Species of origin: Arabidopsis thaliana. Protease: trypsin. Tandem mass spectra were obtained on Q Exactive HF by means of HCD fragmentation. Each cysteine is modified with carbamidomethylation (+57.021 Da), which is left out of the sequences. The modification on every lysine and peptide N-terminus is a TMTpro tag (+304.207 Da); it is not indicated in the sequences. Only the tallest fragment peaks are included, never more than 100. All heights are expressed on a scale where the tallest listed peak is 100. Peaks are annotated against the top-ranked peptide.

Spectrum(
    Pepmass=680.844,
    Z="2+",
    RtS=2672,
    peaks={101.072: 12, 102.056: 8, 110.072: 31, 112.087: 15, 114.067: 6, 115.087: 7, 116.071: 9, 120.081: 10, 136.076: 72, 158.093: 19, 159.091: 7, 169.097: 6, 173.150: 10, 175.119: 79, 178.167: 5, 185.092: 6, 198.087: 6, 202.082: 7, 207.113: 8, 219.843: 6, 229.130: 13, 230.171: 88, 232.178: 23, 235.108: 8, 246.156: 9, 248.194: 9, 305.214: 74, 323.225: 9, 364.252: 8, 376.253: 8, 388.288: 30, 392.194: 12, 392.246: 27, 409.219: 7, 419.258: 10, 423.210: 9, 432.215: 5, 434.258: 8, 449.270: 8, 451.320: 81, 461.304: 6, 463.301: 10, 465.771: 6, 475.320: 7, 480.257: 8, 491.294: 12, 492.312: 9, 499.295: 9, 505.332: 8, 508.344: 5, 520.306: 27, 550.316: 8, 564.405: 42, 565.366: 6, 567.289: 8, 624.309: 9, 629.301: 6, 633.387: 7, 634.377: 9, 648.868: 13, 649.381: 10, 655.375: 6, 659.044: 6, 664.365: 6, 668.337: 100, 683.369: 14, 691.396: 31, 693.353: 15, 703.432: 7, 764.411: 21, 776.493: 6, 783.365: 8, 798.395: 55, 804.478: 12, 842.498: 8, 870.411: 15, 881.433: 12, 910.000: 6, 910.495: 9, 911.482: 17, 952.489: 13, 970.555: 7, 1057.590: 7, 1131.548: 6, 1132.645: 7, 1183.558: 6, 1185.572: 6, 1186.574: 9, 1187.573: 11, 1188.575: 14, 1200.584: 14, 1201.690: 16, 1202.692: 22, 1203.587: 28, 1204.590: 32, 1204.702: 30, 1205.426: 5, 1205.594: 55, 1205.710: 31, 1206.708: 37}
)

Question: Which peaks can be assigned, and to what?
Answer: 112.087 = imm(R-17), 136.076 = imm(Y), 158.093 = y(1)-17, 159.091 = imm(W), 175.119 = y(1), 229.130 = y(2)-17, 246.156 = y(2), 305.214 = cleaved tag, 392.194 = y(3)-17, 409.219 = y(3), 463.301 = a(1), 480.257 = y(4), 491.294 = b(1), 567.289 = y(5), 668.337 = y(6), 693.353 = b(3), 783.365 = y(7), 881.433 = b(5), 1186.574 = b(8), 1187.573 = b(8) M+1, 1188.575 = b(8) M+2

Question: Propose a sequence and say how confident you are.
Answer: WSDTSAYAR
Estimated probability: 99%
Other candidates: none found
Apparently also in the isolation window: SGAYDLK, charge 2, m/z 681.40; its peaks: 449.270 = b(2), 451.320 = y(1), 520.306 = b(3), 564.405 = y(2), 683.369 = b(4), 798.395 = b(5), 842.498 = y(4), 911.482 = b(6), 970.555 = y(6)